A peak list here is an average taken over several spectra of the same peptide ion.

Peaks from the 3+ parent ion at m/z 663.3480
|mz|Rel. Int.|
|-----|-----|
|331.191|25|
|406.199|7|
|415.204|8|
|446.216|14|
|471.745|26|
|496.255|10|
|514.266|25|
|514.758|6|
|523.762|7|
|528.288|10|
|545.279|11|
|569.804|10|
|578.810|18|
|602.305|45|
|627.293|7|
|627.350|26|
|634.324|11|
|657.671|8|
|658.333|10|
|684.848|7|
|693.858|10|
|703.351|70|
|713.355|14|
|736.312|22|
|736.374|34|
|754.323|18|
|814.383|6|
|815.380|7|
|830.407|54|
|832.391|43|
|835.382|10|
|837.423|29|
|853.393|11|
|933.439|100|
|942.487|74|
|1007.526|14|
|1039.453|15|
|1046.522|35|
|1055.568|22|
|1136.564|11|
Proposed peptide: RGGAATISDIITETGVDPSK
Match confidence: confident, 99%
Modified residues: none | Molecular formula: C83H142N24O32 | Explained intensity: 73% | Bond coverage: 11 of 19 | Stretches of unproven order: R1-T6, S8-D9, P18-K20
Peak labels: 331.191 -> y(3); 406.199 -> b(9)-H2O²⁺; 415.204 -> b(9)²⁺; 446.216 -> y(4); 471.745 -> b(10)²⁺; 496.255 -> b(6)-H2O; 514.266 -> b(6); 514.758 -> y(10)-H2O²⁺; 523.762 -> y(10)²⁺; 528.288 -> b(11)²⁺; 545.279 -> y(5); 569.804 -> b(12)-H2O²⁺; 578.810 -> b(12)²⁺; 602.305 -> y(6); 627.350 -> b(7); 634.324 -> b(13)-H2O²⁺; 657.671 -> p-NH3³⁺; 684.848 -> b(14)-H2O²⁺; 693.858 -> b(14)²⁺; 703.351 -> y(7); 713.355 -> b(15)-H2O²⁺; 814.383 -> y(8)-H2O; 832.391 -> y(8); 933.439 -> y(9); 942.487 -> b(10); 1046.522 -> y(10); 1055.568 -> b(11)

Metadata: The specimen is from Zea mays. Note that fragmentation was by CID.